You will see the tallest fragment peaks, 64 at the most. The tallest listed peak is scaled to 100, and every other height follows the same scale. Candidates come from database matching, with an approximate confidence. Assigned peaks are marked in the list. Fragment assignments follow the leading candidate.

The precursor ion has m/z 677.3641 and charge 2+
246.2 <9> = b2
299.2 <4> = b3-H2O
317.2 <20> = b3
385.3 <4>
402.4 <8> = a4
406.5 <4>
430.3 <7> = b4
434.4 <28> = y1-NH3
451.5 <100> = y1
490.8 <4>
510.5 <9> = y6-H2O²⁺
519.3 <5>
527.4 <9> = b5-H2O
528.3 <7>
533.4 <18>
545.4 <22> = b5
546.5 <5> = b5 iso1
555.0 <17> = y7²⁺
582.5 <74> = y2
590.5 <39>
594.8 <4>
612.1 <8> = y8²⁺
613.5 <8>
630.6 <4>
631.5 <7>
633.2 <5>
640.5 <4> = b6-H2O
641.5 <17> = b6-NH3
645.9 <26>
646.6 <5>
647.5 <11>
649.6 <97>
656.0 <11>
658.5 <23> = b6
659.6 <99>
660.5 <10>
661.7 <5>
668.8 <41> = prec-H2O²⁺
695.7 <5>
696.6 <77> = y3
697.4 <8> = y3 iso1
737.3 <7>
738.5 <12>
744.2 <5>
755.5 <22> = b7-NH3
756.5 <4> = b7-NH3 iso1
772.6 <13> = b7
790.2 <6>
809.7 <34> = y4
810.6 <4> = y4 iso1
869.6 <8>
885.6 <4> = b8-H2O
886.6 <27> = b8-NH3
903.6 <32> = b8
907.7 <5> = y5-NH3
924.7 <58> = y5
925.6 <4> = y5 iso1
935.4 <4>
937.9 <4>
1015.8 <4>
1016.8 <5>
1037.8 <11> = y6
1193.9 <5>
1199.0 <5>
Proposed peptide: MNALDLNMK(+304.21) - secure, 99%
Chemical formula: C51[13C]7H101N13[15N]2O17S2
Error: +1.4 ppm
Bond coverage: 8 of 8
Taxon: Homo sapiens

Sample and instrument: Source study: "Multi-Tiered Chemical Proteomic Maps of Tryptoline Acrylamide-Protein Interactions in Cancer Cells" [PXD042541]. The sample under study is from Homo sapiens. Proteins were digested with trypsin. Frag. method: CID. Fragment tolerance: 0.5 m/z.